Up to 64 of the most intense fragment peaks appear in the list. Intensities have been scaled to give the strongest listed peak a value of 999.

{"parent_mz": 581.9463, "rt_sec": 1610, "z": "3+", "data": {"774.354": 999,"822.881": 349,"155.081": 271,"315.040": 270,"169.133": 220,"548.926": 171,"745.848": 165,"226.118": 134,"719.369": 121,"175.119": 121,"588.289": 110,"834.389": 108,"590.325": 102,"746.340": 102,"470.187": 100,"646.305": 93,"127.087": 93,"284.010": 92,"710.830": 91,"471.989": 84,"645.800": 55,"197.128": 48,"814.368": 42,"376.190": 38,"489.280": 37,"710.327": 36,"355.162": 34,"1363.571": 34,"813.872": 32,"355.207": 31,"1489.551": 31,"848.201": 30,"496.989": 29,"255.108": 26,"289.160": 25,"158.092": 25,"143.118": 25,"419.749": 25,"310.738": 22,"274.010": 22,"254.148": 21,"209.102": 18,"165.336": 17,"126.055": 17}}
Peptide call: VPGAEDNARN[Deamidated]ETLSNR
Confidence: 0.98
Chemical formula: C69H114N24O29
Calculated mass: 1742.8184 Da
Mass error: -0.7 ppm
Explained intensity: 77%
Bond coverage: 13 of 15
Residues the ladder does not order: N7-R9
Fragment assignments: {"y1": 175.119, "y2": 289.160, "y3": 376.190, "y4": 489.280, "y5": 590.325, "y6": 719.369, "y7": 834.389, "y10^2": 588.289, "y11^2": 645.800, "y12^2": 710.327, "y13^2": 745.848, "y14^2": 774.354, "y15^2": 822.881, "y15^3": 548.926, "b2": 197.128, "b3": 254.148, "y1-NH3": 158.092, "y15-H2O^2": 813.872, "y15-NH3^2": 814.368, "a2": 169.133, "int. PG-CO": 127.087, "int. PG": 155.081, "int. PGA": 226.118, "int. PGAE": 355.162, "int. PGAED": 470.187}

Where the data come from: Source species: Homo sapiens. Digestion: trypsin. Fragment ions were generated by HCD.